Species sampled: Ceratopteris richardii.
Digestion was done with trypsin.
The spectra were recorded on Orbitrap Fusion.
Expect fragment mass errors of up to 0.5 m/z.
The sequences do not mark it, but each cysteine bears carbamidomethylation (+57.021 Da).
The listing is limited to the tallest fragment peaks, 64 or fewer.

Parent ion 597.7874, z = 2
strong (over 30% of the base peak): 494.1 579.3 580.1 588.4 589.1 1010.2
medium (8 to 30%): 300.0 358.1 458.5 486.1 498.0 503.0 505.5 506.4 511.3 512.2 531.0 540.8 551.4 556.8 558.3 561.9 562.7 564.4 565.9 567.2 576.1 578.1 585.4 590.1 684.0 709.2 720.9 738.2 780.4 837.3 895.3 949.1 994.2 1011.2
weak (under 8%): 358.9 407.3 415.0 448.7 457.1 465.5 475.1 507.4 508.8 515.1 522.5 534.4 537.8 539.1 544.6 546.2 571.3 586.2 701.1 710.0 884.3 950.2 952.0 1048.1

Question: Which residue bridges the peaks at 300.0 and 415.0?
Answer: Spacing 115.0 -> aspartate (D), residue mass 115.0.

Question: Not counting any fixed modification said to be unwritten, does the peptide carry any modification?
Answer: Yes, report oxidation on M10.

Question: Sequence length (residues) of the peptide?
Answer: Number of residues: 11.

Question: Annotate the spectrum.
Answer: [(589.1, "precursor-H2O++"), (1010.2, "y9+"), (494.1, "y4+"), (1011.2, "y9+ M+1"), (895.3, "y8+"), (709.2, "y6+"), (300.0, "b3+"), (505.5, "y9++"), (486.1, "b5+"), (415.0, "b4+"), (710.0, "y6+ M+1"), (701.1, "b7+"), (884.3, "b9-NH3+")]

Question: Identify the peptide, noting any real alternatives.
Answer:
* ALDDANTSLM(ox)K	0.99

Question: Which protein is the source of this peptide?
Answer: GST N-terminal domain-containing protein (KP509_26G044400, A0A8T2RMT4), residues 237 to 247.

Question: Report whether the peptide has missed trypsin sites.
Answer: It has none.